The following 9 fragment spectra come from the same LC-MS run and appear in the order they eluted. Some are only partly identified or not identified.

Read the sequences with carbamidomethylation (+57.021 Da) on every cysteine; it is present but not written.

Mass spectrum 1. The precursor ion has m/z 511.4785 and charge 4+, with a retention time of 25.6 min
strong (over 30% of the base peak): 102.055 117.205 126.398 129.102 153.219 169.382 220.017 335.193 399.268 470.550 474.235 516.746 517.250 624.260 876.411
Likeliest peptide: LDSTHHGGAVGAGEECESTK isolated at M+1 - tentative, 60%
Observed mass: 2041.885 Da (M+1 peak)
Interpreted peaks: {"imm. E": 102.055, "y1-H2O": 129.102, "y3": 335.193, "b11++": 516.746, "b11++ isotope": 517.250, "y5": 624.260, "b9": 876.411}

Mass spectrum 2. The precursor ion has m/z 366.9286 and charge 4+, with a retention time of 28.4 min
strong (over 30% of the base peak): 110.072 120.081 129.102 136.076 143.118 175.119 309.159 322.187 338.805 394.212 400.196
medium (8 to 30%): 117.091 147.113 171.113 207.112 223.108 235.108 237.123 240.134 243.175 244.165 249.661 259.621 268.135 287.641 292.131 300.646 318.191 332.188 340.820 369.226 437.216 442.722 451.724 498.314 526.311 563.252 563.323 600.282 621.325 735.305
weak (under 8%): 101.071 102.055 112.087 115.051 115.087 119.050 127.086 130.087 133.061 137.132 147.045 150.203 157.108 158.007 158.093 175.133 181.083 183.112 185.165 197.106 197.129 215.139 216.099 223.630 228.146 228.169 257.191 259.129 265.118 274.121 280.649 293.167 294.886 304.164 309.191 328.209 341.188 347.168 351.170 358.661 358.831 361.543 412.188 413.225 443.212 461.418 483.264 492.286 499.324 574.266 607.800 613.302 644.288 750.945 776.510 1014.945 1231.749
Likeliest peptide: GR[Methyl]GDYDGIGGRGDR - good, 85%
Error: -0.9 ppm
Bond coverage: 9 of 13
Observed mass: 1463.685 Da
Interpreted peaks: {"imm. R-NH3": 112.087, "imm. Y": 136.076, "y1-H2O": 157.108, "y1-NH3": 158.093, "y1": 175.119, "b2": 228.146, "b3-NH3": 268.135, "y5++": 280.649, "y6-NH3++": 300.646, "y6++": 309.159, "y3": 347.168, "y8++": 394.212, "b4": 400.196, "y9-H2O++": 442.722, "y9-NH3++": 443.212, "y9++": 451.724, "b5": 563.252, "y6-NH3": 600.282, "b7": 735.305}

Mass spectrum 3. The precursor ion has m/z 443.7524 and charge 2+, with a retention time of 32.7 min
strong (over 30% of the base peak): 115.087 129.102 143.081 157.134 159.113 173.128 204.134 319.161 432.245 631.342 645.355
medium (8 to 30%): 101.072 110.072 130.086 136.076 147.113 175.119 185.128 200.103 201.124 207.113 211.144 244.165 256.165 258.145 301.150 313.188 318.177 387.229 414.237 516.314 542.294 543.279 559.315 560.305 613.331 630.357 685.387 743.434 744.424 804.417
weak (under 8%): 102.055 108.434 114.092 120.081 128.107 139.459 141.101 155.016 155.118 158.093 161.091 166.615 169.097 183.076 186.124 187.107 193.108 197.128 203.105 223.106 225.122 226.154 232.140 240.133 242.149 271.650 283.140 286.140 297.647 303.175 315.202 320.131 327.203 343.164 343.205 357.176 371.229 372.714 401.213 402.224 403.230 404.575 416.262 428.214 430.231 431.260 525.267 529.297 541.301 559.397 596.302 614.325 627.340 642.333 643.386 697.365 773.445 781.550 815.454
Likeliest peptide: AAIAQLN[Deamidated]GK - firm, 99%
Error: -2.0 ppm
Bond coverage: 8 of 8
Observed mass: 885.490 Da
Interpreted peaks: {"imm. Q": 101.072, "a2": 115.087, "y1-H2O": 129.102, "y1-NH3": 130.086, "b2": 143.081, "y1": 147.113, "y2-H2O": 186.124, "y2-NH3": 187.107, "y2": 204.134, "b3": 256.165, "int. LN[Deamidated]G": 286.140, "y3-H2O": 301.150, "int. IAQ": 313.188, "y3": 319.161, "b4": 327.203, "int. QLN[Deamidated]": 357.176, "y7++": 372.714, "y4-H2O": 414.237, "int. AQLN[Deamidated]": 428.214, "y4": 432.245, "y5-NH3": 543.279, "y5": 560.305, "y6": 631.342, "y7": 744.424, "y8": 815.454}

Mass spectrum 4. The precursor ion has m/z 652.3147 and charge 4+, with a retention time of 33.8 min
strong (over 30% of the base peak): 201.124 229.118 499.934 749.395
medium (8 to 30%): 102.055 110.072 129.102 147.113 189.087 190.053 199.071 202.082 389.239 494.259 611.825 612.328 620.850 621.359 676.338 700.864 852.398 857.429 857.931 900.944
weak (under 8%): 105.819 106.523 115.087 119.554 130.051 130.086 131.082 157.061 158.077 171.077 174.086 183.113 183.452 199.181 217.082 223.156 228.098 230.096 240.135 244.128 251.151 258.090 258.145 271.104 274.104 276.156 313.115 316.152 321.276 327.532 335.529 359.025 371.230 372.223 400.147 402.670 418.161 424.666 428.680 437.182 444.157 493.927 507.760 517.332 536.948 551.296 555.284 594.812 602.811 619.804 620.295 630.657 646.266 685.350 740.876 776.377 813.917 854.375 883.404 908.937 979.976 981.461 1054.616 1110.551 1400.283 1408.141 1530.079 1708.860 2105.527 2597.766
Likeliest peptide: VESNSEGTSSEPCADRPNAVKLEK isolated at M+2 - firm, 99%
Bond coverage: 14 of 23
Observed mass: 2605.230 Da (M+2 peak)
Interpreted peaks: {"imm. E": 102.055, "y1-H2O": 129.102, "y1-NH3": 130.086, "y1": 147.113, "int. TS-H2O": 171.077, "int. SN-CO": 174.086, "int. TS": 189.087, "int. ES-H2O": 199.071, "a2": 201.124, "int. SN": 202.082, "int. ES": 217.082, "b2": 229.118, "int. PC-CO": 230.096, "int. PC": 258.090, "y2-H2O": 258.145, "int. SEG": 274.104, "y2": 276.156, "b3": 316.152, "y3-H2O": 371.230, "y3": 389.239, "int. PCAD": 444.157, "y13+++": 499.934, "y4": 517.332, "y11++": 620.850, "b6": 646.266, "y12++": 700.864, "y13-NH3++": 740.876, "y13++": 749.395, "y14++": 813.917, "y15++": 857.429, "y15++ isotope": 857.931, "y16++": 900.944, "y18++": 979.976, "y9": 1054.616}

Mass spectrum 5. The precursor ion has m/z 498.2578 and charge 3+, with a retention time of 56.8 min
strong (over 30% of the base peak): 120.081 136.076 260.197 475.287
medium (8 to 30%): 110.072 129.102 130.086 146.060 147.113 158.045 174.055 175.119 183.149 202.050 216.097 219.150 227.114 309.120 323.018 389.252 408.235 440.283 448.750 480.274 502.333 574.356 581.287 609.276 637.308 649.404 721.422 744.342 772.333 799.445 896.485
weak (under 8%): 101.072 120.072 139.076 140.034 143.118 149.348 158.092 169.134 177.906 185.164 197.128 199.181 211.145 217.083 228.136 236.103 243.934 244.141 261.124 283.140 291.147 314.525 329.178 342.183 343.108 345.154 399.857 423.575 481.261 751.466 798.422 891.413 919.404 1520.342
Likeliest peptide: SRFW[Dioxidation]YFVSQLK - good, 90%
Error: +0.3 ppm
Bond coverage: 7 of 10
Observed mass: 1491.752 Da
Interpreted peaks: {"imm. Q": 101.072, "imm. F": 120.081, "y1-H2O": 129.102, "y1-NH3": 130.086, "imm. Y": 136.076, "y1": 147.113, "int. SQ": 216.097, "b2-NH3": 227.114, "b2": 244.141, "y2": 260.197, "y4": 475.287, "y5": 574.356, "a4": 581.287, "b4": 609.276, "y6": 721.422, "a5": 744.342, "b5": 772.333, "a6": 891.413, "b6": 919.404}

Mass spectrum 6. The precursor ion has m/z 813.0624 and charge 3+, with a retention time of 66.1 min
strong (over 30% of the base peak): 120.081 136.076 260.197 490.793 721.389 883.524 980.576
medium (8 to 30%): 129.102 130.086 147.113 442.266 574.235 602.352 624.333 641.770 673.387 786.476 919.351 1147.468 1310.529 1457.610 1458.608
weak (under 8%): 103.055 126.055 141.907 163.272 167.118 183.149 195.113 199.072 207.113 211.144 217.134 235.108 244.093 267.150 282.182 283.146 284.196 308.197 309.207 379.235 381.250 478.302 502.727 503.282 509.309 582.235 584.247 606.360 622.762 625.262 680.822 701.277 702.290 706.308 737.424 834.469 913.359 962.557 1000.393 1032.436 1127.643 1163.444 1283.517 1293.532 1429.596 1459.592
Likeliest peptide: FSEAEHW[Dioxidation]LDYFPPLAVQDLK - good, 90%
Error: +0.7 ppm
Bond coverage: 13 of 19
Observed mass: 2436.165 Da
Interpreted peaks: {"imm. F": 120.081, "y1-H2O": 129.102, "y1-NH3": 130.086, "imm. Y": 136.076, "y1": 147.113, "int. PP-CO": 167.118, "int. PL-CO": 183.149, "int. PP": 195.113, "a2": 207.113, "int. PL": 211.144, "b2": 235.108, "int. QD": 244.093, "y2": 260.197, "int. PLA": 282.182, "int. LAV": 284.196, "int. PPL": 308.197, "int. PPLA": 379.235, "int. PLAV": 381.250, "y8++": 442.266, "int. PPLAV": 478.302, "y9++": 490.793, "y4": 503.282, "int. PLAVQ": 509.309, "b9++": 574.235, "int. HW[Dioxidation]LD": 584.247, "y5": 602.352, "int. PPLAVQ": 606.360, "int. PLAVQD": 624.333, "y6": 673.387, "y7": 786.476, "y8": 883.524, "b7": 919.351, "y9-H2O": 962.557, "y9": 980.576, "b8": 1032.436, "y10": 1127.643, "b9": 1147.468, "b10": 1310.529, "a11": 1429.596, "b11": 1457.610, "b11 isotope": 1458.608}

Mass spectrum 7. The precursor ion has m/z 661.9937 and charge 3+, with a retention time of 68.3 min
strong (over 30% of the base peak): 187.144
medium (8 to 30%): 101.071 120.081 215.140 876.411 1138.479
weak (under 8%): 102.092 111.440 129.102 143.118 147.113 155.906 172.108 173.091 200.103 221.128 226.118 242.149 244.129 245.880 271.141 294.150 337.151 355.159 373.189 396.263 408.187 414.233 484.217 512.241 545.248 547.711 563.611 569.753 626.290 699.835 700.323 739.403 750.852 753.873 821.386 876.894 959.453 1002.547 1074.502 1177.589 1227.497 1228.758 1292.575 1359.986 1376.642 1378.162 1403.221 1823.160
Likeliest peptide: TLQAATFLDFLW[Dioxidation]HNM[Oxidation]K - good, 85%
Error: +1.6 ppm
Bond coverage: 12 of 15
Observed mass: 1982.959 Da
Interpreted peaks: {"imm. Q": 101.071, "imm. F": 120.081, "y1-H2O": 129.102, "y1": 147.113, "int. QA-CO": 172.108, "int. AT": 173.091, "a2": 187.144, "int. QA": 200.103, "b2": 215.140, "int. AAT-H2O": 226.118, "int. LQ": 242.149, "int. AAT": 244.129, "int. QAA": 271.141, "y2": 294.150, "y3": 408.187, "b4": 414.233, "y7++": 512.241, "y4": 545.248, "y8++": 569.753, "y9++": 626.290, "y10++": 699.835, "y13++": 821.386, "y6": 876.411, "y14-NH3++": 876.894, "y8-CH4SO": 1074.502, "y8": 1138.479}

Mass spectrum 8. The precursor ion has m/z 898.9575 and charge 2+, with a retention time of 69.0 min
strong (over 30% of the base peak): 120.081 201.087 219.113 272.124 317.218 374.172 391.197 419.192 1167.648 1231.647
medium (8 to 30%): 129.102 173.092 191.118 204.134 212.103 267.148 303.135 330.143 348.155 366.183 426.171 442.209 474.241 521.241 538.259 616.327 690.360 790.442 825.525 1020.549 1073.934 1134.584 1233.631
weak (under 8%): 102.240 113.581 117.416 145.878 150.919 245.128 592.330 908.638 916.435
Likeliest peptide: AQ[Deamidated]AFFPNMVNM[Oxidation]LVLGK - good, 95%
Error: +0.2 ppm
Bond coverage: 9 of 15
Observed mass: 1795.900 Da
Interpreted peaks: {"imm. F": 120.081, "y1-H2O": 129.102, "a2": 173.092, "int. AF-CO": 191.118, "b2": 201.087, "y2": 204.134, "int. PN": 212.103, "int. AF": 219.113, "int. FP": 245.128, "b3": 272.124, "y3": 317.218, "int. Q[Deamidated]AF": 348.155, "int. AFF": 366.183, "a4": 391.197, "b4": 419.192, "int. PNMV": 442.209, "y11++": 616.327, "y7": 790.442, "y9": 1020.549, "y10": 1134.584, "y11-CH4SO": 1167.648, "y11": 1231.647}

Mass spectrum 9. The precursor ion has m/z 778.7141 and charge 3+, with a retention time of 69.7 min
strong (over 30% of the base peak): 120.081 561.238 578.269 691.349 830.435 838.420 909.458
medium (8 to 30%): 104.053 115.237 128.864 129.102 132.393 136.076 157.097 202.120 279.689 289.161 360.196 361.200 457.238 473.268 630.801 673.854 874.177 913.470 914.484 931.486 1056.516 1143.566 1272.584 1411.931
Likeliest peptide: DRLSASSLTMESFAFLW[Dioxidation]AGGR - good, 90%
Error: +4.0 ppm
Bond coverage: 11 of 20
Observed mass: 2333.120 Da
Interpreted peaks: {"imm. M": 104.053, "imm. F": 120.081, "y3": 289.161, "y4": 360.196, "b9-H2O++": 457.238, "y5-NH3": 561.238, "y5": 578.269, "b12-H2O++": 630.801, "y6": 691.349, "b8": 830.435, "y7": 838.420, "y8": 909.458, "b9-H2O": 913.470, "b9": 931.486, "y9": 1056.516, "y10": 1143.566, "y11": 1272.584}

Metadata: The biological source of the sample is Mus musculus. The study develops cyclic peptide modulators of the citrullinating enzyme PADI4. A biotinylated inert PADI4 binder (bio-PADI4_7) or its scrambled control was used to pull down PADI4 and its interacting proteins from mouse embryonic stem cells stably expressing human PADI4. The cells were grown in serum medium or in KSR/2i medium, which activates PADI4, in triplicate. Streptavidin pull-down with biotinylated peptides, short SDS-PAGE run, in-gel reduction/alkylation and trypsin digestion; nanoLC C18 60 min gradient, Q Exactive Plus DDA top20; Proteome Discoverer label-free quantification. Proteins were subjected to digestion with trypsin. The spectra were recorded with HCD fragmentation.